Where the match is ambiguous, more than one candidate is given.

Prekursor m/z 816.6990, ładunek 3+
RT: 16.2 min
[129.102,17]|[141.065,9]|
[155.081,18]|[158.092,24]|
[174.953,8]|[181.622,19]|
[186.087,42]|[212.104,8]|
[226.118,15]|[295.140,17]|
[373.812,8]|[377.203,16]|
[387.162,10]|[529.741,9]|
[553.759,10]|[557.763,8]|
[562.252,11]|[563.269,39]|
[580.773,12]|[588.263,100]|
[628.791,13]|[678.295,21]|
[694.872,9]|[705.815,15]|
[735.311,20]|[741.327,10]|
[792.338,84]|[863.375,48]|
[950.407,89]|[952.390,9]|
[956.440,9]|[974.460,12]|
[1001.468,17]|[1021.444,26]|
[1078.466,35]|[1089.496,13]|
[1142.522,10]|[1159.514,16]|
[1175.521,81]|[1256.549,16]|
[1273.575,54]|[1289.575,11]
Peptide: NAGGSKPSSGSAGTNPGASAGGN(+0.98)GETEK
Assignment confidence: near certain, 98%
Modified residues: deamidation on N23
Elemental formula: C95H154N32O44
Calculated monoisotopic mass: 2447.0797 Da
Neutral mass: 2447.075 Da
Order not shown by the fragments: N1-A2, G3-S5, K6-A12, G24-E25, T26-K28
Interpreted peaks:
- y13^2, 588.263
- y10, 950.407
- y8, 792.338
- y13, 1175.521
- b15, 1273.575
- y9, 863.375
- b2, 186.087
- y5, 563.269
- y12, 1078.466
- y11, 1021.444
- a2, 158.092
- y6, 678.295
- y7, 735.311
- int(PG), 155.081
- y1-H2O, 129.102
- b12, 1001.468
- b15-NH3, 1256.549
- y3, 377.203
- b17-NH3^2, 705.815
- int(PGA), 226.118
- y14, 1289.575
- b5, 387.162
- b18-NH3^2, 741.327
- b13^2, 529.741
- int(NP), 212.104

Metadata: Sample organism: Arabidopsis thaliana. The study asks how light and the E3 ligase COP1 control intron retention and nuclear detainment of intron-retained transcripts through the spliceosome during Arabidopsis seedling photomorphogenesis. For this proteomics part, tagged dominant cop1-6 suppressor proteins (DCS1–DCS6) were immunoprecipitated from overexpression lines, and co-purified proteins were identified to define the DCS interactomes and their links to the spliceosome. Sample details: genotype: DCS3 overexpression (HA tag); treatment: immunoprecipitation bait DCS3 (HA tag). Proteins were cut into peptides with trypsin. Fragmentation was carried out by HCD, with Orbitrap Fusion as the instrument.